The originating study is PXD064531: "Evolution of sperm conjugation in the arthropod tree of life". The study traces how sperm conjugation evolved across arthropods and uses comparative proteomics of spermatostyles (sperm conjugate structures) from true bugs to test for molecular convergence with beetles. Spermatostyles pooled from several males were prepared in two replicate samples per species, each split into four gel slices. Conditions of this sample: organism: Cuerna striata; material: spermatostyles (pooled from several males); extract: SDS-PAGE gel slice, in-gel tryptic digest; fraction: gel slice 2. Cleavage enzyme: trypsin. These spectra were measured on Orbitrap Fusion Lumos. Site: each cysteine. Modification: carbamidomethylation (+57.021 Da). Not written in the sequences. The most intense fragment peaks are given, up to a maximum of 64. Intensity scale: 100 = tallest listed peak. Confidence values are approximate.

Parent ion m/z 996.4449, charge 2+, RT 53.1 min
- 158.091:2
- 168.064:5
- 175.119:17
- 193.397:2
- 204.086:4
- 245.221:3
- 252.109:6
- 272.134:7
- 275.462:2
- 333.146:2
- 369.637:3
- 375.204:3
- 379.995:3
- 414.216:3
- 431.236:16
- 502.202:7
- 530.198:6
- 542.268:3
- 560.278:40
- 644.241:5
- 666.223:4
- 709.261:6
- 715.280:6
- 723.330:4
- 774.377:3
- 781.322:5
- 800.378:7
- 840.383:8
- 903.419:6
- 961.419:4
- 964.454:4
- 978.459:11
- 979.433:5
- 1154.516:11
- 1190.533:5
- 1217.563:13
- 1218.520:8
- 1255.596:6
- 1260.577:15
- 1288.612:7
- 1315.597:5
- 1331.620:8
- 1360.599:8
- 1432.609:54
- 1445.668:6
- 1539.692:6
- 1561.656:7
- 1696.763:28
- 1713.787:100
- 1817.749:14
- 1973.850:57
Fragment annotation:
m/z 175.119: y1 +R
m/z 431.236: y4 +AAN
m/z 560.278: y5 +E
m/z 774.377: y7 +VD
m/z 800.378: y15++
m/z 1713.787: y16 +N
m/z 530.198: b4
m/z 644.241: b5 +N
m/z 715.280: b6 +A
m/z 1218.520: b11
m/z 1432.609: b13 +VD
m/z 1561.656: b14 +E
m/z 781.322: b14++
m/z 158.091: y1-NH3
m/z 272.134: y2-NH3
m/z 542.268: y5-H2O
m/z 1260.577: y12-NH3
m/z 1331.620: y13-NH3
m/z 1445.668: y14-NH3
m/z 723.330: y14-NH3++
m/z 1696.763: y16-NH3
m/z 502.202: a4
m/z 252.109: int(NH)
Possible peptides:
- YDNHNAPAAIEVDEAANR with a sodium ion in place of a proton (+21.982 Da); the site is not settled (90%)
Neutral mass: 1990.875 Da